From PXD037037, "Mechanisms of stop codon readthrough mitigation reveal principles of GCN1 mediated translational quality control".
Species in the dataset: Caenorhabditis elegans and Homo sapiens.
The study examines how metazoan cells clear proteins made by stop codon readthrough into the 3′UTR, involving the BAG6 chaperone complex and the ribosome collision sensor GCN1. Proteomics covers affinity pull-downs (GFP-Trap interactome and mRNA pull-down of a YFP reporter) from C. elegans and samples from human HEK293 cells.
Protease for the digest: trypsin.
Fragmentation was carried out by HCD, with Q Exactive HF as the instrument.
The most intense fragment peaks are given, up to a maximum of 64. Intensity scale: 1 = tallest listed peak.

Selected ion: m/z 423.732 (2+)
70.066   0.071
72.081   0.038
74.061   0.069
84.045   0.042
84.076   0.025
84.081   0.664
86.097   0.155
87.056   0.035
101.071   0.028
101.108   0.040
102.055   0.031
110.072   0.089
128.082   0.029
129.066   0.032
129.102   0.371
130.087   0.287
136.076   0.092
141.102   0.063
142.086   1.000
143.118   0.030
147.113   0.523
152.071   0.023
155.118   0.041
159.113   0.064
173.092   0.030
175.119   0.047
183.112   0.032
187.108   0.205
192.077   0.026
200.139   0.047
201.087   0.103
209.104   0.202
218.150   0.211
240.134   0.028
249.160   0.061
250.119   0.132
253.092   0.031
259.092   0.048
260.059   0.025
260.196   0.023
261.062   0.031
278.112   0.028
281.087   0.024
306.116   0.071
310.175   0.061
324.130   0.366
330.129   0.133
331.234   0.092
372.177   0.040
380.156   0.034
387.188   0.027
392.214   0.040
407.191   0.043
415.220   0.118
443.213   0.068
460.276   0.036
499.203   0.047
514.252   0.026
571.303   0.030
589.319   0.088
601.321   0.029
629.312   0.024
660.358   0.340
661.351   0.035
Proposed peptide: K(+58.01)AEELAK
ID confidence: 0.75
Not ruled out: other (0.25)
Precursor neutral mass: 845.449 Da
Peak labels: 147.113 (y1); 218.150 (y2); 331.234 (y3); 460.276 (y4); 589.319 (y5); 660.358 (y6); 387.188 (b3); 629.312 (b5); 129.102 (y1-H2O); 130.087 (y1-NH3); 200.139 (y2-H2O); 571.303 (y5-H2O); 240.134 (b2-H2O); 499.203 (b4-NH3); 159.113 (a1); 601.321 (a5); 415.220 (parent-NH3++); 330.129 (internal-AEE); 372.177 (internal-EEL); 443.213 (internal-AEEL); 84.045 (E-H2O immonium); 84.081 (K-NH3 immonium); 86.097 (L/I immonium); 101.108 (K immonium); 102.055 (E immonium)